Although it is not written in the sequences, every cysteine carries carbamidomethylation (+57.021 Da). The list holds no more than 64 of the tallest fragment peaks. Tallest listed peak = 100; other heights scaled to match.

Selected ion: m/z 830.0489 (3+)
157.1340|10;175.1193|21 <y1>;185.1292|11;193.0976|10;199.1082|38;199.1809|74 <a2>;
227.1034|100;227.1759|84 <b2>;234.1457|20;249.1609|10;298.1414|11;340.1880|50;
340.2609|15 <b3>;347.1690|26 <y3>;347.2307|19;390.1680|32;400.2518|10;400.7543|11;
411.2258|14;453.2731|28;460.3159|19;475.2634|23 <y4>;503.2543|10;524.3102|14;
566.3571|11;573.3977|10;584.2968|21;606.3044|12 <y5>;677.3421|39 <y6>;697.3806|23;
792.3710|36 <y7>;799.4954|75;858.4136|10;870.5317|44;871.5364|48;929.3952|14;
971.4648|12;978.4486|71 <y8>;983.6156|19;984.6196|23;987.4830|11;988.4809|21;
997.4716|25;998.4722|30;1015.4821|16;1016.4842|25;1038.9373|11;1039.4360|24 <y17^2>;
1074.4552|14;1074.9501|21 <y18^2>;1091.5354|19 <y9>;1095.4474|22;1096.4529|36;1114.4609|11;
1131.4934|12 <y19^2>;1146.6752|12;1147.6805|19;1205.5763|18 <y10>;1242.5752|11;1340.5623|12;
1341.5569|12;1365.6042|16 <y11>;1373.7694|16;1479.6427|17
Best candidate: LLLAGYDDFN[Deamidated]CNIWDAMKGDR (low, 60%); or LLLAGYDDFNCNIWDAMKGDR picked at isotope +1 (very low, 5%)
Observed mass: 2487.125 Da

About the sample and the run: The biological material was derived from Mus musculus. Sample conditions: strain: C57; material: sensorimotor cortex homogenate; treatment: monomeric alpha-synuclein (control); time: 3 months post-injection; extract: phosphopeptide enrichment (PolyMAC). Digestion enzyme: trypsin. Note that the data were acquired on Orbitrap Fusion Lumos with HCD fragmentation.